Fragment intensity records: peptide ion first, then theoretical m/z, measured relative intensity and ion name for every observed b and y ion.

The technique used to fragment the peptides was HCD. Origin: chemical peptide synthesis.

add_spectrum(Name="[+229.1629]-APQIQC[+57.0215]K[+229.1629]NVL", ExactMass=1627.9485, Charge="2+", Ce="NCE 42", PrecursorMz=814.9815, mz=np.array([231.170,301.207,398.260,526.319,639.403,642.879,699.900,702.471,749.434,767.461,862.502,927.492,990.560,1103.644,1231.703,1328.756]), h=np.array([22,100,7,29,12,4,8,11,2,11,15,4,12,5,1,9]), assignment=["y2","b1","b2","b3","b4","b7^2","b8^2","y4","b9^2","b5","y5","b6","y6","y7","y8","y9"])

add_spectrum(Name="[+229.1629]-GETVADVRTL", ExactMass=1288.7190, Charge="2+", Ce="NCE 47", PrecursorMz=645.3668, mz=np.array([132.102,233.150,287.192,389.251,416.234,488.319,517.282,529.296,603.346,616.350,674.383,687.387,773.452,802.414,874.499,901.483]), h=np.array([5,18,14,9,32,100,50,2,2,31,2,15,2,57,3,3]), assignment=["y1","y2","b1","y3","b2","y4","b3","b8^2","y5","b4","y6","b5","y7","b6","y8","b7"])

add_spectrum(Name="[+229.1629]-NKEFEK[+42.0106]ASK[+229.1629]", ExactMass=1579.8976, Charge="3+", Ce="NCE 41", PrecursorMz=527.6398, mz=np.array([236.658,301.179,352.729,376.276,463.308,472.308,534.345,601.351,704.450,748.419,833.493,877.462,980.561]), h=np.array([4,8,1,55,100,58,93,47,23,9,10,13,2]), assignment=["b2^2","b3^2","y4^2","y1","y2","b2","y3","b3","y4","b4","y5","b5","y6"])

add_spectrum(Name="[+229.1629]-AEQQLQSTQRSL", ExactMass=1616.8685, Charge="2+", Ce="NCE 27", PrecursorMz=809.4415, mz=np.array([301.207,375.235,430.250,503.294,686.367,691.373,700.378,743.894,799.451,819.432,927.510,932.516,1014.542,1060.575,1115.589,1188.633,1317.676]), h=np.array([52,10,89,11,39,34,100,43,54,33,52,21,15,16,13,25,16]), assignment=["b1","y3","b2","y4","b4","y6","b10^2","b11^2","b5","y7","b6","y8","b7","y9","b8","y10","y11"])

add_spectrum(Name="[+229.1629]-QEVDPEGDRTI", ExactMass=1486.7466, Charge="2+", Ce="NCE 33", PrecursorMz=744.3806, mz=np.array([233.150,358.229,389.251,487.271,561.299,586.340,628.309,678.833,701.367,787.394,902.421,927.462,1001.490,1099.510,1130.532]), h=np.array([2,8,13,9,10,5,7,2,100,88,1,4,2,4,2]), assignment=["y2","b1","y3","b2","y5","b3","b9^2","b10^2","b4","y7","y8","b6","y9","b8","y10"])

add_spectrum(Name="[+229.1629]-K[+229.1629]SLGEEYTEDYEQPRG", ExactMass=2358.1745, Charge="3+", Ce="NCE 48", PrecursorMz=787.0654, mz=np.array([232.140,294.218,329.193,337.734,394.276,422.786,457.252,487.308,551.829,586.294,587.428,633.361,674.460,749.358,787.544,805.919,844.566,864.385,973.608,993.427,1094.475,1102.651]), h=np.array([19,19,78,41,24,37,63,100,82,21,31,16,10,85,7,6,7,18,12,6,9,7]), assignment=["y2","b1^2","y3","b2^2","b3^2","b4^2","y4","b5^2","b6^2","y5","b1","b7^2","b2","y6","b3","b10^2","b4","y7","b5","y8","y9","b6"])

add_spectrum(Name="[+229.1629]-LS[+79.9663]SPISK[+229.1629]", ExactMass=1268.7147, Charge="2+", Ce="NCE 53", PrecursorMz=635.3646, mz=np.array([343.254,376.276,463.308,576.392,673.445,760.477]), h=np.array([100,62,88,12,28,5]), assignment=["b1","y1","y2","y3","y4","y5"])

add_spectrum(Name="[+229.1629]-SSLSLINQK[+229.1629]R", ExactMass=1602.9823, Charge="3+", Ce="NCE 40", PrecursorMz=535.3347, mz=np.array([175.119,266.692,317.202,330.721,387.743,404.234,444.285,500.827,517.318,544.343,600.885,604.350,644.401,660.435,715.443,717.434,774.478,830.518,887.562,944.561,1000.646,1072.620,1087.678,1200.763]), h=np.array([62,5,14,2,6,24,10,3,35,12,9,100,30,3,40,73,17,16,12,9,7,5,13,3]), assignment=["y1","y2^2","b1","y3^2","y4^2","b2","y5^2","y6^2","b3","y7^2","y8^2","b4","y9^2","y3","b9^2","b5","y4","b6","y5","b7","y6","b8","y7","y8"])

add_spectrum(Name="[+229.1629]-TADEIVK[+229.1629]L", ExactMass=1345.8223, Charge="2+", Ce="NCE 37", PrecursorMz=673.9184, mz=np.array([331.218,402.255,489.360,517.282,588.428,608.371,646.325,701.512,759.409,830.555,858.477,945.582,1016.619]), h=np.array([38,21,55,100,40,65,62,23,54,46,42,17,24]), assignment=["b1","b2","y2","b3","y3","b7^2","b4","y4","b5","y5","b6","y6","y7"])

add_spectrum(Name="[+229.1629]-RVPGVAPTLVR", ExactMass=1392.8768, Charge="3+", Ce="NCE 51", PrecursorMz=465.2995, mz=np.array([175.119,193.639,194.139,243.174,274.187,291.700,293.190,320.211,369.745,386.271,387.271,405.263,453.790,485.340,488.319,582.393,585.372,639.414,656.409,738.482,755.477,809.519,812.499,909.552]), h=np.array([100,59,8,4,12,8,4,39,25,34,21,29,7,7,36,4,28,20,9,16,2,12,6,8]), assignment=["y1","b1^2","y3^2","b2^2","y2","b3^2","y5^2","b4^2","b5^2","b1","y3","b6^2","b7^2","b2","y4","b3","y5","b4","y6","b5","y7","b6","y8","y9"])

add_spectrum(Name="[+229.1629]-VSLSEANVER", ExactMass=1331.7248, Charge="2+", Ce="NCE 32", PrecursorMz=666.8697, mz=np.array([175.119,304.162,329.239,403.230,416.271,517.273,529.355,588.310,616.387,717.353,745.429,804.385,816.466,917.469,930.509,1004.501,1029.578,1158.620]), h=np.array([100,6,62,5,28,4,20,44,18,4,52,25,29,14,53,85,20,36]), assignment=["y1","y2","b1","y3","b2","y4","b3","y5","b4","y6","b5","y7","b6","y8","b7","y9","b8","b9"])

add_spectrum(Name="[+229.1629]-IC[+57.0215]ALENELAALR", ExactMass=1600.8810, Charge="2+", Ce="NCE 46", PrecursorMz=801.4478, mz=np.array([175.119,288.203,343.254,359.240,430.277,503.285,543.361,574.322,672.404,687.406,786.447,816.449,915.489,930.492,1028.573,1059.534,1099.611,1172.618,1243.655,1259.641,1427.777]), h=np.array([100,11,47,11,12,48,24,56,5,35,10,31,3,19,3,17,4,2,1,5,1]), assignment=["y1","y2","b1","y3","y4","b2","y5","b3","y6","b4","y7","b5","y8","b6","y9","b7","y10","b8","b9","y11","b11"])